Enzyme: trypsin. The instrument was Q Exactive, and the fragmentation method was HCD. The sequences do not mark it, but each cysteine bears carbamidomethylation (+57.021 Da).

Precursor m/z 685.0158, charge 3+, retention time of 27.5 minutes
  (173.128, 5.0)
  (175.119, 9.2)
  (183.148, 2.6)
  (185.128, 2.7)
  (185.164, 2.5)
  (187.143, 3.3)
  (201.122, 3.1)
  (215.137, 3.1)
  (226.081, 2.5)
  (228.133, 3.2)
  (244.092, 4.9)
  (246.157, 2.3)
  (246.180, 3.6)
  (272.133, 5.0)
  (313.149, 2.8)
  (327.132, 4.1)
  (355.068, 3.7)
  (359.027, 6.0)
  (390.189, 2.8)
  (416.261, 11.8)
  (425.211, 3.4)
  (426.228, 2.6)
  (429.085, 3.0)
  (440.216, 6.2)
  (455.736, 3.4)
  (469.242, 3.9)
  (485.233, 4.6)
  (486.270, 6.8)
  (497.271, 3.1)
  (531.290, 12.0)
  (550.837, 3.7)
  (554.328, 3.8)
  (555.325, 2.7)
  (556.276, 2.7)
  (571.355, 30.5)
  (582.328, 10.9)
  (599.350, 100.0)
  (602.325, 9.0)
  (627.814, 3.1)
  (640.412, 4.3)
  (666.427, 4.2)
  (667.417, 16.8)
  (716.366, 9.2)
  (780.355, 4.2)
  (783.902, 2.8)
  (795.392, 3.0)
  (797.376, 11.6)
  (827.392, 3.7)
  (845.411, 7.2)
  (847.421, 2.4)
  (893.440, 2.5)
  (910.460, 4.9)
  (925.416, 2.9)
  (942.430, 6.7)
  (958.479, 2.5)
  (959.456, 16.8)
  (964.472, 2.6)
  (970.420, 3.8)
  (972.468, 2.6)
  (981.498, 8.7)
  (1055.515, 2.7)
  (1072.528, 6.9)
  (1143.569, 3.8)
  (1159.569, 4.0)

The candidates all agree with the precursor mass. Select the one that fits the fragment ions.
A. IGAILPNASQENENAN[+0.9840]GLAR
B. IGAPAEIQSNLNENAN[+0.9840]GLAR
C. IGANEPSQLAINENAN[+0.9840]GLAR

The answer is C, IGANEPSQLAINENAN[+0.9840]GLAR. b and y ions matched to peaks: 8 for A, 10 for B and 14 for C.

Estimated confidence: high
Fragment annotation:
| m/z | ion |
|---|---|
| 959.456 | y9 |
| 531.290 | y5 |
| 416.261 | y4 |
| 797.376 | b8 |
| 716.366 | y7 |
| 175.119 | y1 |
| 602.325 | y6 |
| 981.498 | b10 |
| 845.411 | y8 |
| 1072.528 | y10 |
| 942.430 | y9-NH3 |
| 244.092 | int AN[+0.9840]G |
| 910.460 | b9 |
| 485.233 | b5 |
| 780.355 | b8-NH3 |
| 1143.569 | y11 |
| 827.392 | y8-H2O |
| 497.271 | int PSQLA |
| 313.149 | int PSQ |
| 1055.515 | y10-NH3 |
| 964.472 | b10-NH3 |
| 893.440 | b9-NH3 |
| 246.157 | y2 |